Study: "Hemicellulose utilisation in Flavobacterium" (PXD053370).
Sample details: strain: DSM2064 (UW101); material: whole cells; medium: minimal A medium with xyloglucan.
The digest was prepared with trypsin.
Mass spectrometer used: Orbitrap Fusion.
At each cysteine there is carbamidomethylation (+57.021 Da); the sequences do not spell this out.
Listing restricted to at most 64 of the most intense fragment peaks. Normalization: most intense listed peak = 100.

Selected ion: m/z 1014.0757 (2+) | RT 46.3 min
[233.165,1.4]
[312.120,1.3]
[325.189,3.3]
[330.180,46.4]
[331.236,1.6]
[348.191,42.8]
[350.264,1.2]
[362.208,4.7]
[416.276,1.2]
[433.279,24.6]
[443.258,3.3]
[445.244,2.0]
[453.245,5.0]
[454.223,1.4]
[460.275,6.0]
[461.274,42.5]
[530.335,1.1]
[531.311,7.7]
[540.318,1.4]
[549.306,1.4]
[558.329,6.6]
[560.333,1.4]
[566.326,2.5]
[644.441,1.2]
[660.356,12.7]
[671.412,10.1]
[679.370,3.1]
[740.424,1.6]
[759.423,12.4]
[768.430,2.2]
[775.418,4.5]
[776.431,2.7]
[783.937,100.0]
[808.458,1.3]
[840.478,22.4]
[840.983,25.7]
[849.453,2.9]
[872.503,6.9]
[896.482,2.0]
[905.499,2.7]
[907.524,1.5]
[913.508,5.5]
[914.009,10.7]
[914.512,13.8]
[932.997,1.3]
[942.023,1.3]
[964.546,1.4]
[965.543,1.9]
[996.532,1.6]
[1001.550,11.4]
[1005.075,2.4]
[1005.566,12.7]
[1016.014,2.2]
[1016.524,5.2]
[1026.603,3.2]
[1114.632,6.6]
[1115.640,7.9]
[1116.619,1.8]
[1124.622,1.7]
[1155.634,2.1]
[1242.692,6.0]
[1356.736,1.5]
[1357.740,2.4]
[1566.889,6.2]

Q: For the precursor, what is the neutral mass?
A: A neutral mass of 2026.137 Da follows from (m/z − 1.00728) × 2.

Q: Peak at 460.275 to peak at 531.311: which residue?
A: The spacing comes out at 71.036. That corresponds to alanine (A), residue mass 71.037.

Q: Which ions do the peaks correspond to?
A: {"325.189": "int. PLN", "330.180": "b(3)-H2O+", "331.236": "y(3)+", "348.191": "b(3)+", "362.208": "int. TFL", "433.279": "a(4)+", "443.258": "b(4)-H2O+", "453.245": "int. PLNQ", "460.275": "y(4)+", "461.274": "b(4)+", "530.335": "a(5)+", "531.311": "y(5)+", "540.318": "b(5)-H2O+", "549.306": "y(10)-NH3++", "558.329": "b(5)+", "566.326": "int. PLNQI", "660.356": "y(6)+", "671.412": "b(6)+", "759.423": "y(7)+", "768.430": "b(7)-NH3+", "775.418": "y(14)-NH3++", "783.937": "y(14)++", "840.478": "y(15)++", "840.983": "y(15)++ isotope", "872.503": "y(8)+", "896.482": "b(8)-NH3+", "905.499": "y(16)-NH3++", "913.508": "b(8)+", "914.009": "y(16)++", "914.512": "y(16)++ isotope", "964.546": "y(17)++", "1001.550": "y(9)+", "1005.075": "prec-H2O++", "1005.566": "prec-NH3++", "1026.603": "b(9)+", "1114.632": "y(10)+", "1115.640": "y(10)+ isotope", "1155.634": "b(10)+", "1242.692": "y(11)+", "1356.736": "y(12)+", "1357.740": "y(12)+ isotope", "1566.889": "y(14)+"}

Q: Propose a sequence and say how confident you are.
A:
  VTFLPLNQIELVEAELAK (prob. 0.99)